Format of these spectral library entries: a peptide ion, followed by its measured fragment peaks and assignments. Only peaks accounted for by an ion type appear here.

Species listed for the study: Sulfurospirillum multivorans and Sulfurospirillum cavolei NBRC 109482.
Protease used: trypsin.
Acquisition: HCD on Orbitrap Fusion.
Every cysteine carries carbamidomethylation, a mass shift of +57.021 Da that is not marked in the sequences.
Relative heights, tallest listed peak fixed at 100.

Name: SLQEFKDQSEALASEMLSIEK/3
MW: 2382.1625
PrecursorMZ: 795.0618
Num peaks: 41
101.071 7 Q immonium
120.081 20 F immonium
129.102 29 y1-H2O
130.086 7 y1-NH3
147.113 19 y1
157.134 13 int(AL-CO)
159.076 5 int(AS)
173.128 59 a2
185.128 11 int(AL)
201.123 31 b2
217.082 12 int(SE)
258.108 12 int(QE)
258.145 12 y2-H2O
270.108 6 int(SEA-H2O)
276.155 19 y2
288.119 10 int(SEA)
329.182 14 b3
348.122 6 int(SEM)
389.239 13 y3
458.224 14 b4
476.272 47 y4
587.773 15 b10-H2O²⁺
588.266 9 b5-NH3
589.356 25 y5
596.778 16 b10²⁺
605.294 12 b5
623.292 9 b11-H2O²⁺
632.297 25 b11²⁺
688.840 5 b12²⁺
720.397 29 y6
849.440 26 y7
936.472 100 y8
976.474 12 b8
989.498 12 y9-H2O
1007.509 93 y9
1083.523 8 y19-NH3²⁺
1120.593 26 y10
1191.630 15 y11
1192.548 8 b10
1245.574 6 b11-H2O
1263.586 27 b11
Confidence: 99%

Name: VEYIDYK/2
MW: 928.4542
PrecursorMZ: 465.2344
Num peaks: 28
129.102 24 y1-H2O
130.086 8 y1-NH3
136.076 36 Y immonium
147.113 25 y1
201.123 100 a2
229.118 54 b2
249.160 20 int(YI-CO)
251.102 6 int(DY-CO)
265.118 7 int(EY-CO)
275.103 2 int(EY-H2O)
277.155 12 int(YI)
279.097 2 int(DY)
292.165 9 y2-H2O
293.113 8 int(EY)
293.149 2 y2-NH3
310.176 98 y2
392.182 46 b3
407.192 4 y3-H2O
408.177 2 y3-NH3
425.203 49 y3
520.277 2 y4-H2O
521.225 7 int(EYID)
538.287 23 y4
555.245 3 int(YIDY)
683.342 2 y5-H2O
701.351 74 y5
812.384 11 y6-H2O
830.394 38 y6
Confidence: 99%

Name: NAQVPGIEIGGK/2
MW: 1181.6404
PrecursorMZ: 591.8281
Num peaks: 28
129.102 7 y1-H2O
147.113 3 y1
155.082 2 int(PG)
158.092 11 a2
186.087 9 b2
200.103 4 int(AQ)
200.139 7 int(QV-CO)
228.134 5 int(QV)
261.156 4 y3
268.166 3 int(PGI)
296.135 3 b3-H2O
297.119 8 b3-NH3
314.146 51 b3
374.240 8 y4
385.220 2 a4
385.724 9 y8²⁺
397.208 10 int(PGIE)
413.215 8 b4
503.283 5 y5
510.293 7 int(PGIEI)
567.314 2 int(PGIEIG)
616.368 2 y6
673.389 5 y7
752.431 4 y8-H2O
770.442 100 y8
869.511 17 y9
980.542 4 y10-NH3
997.574 3 y10
Confidence: 99%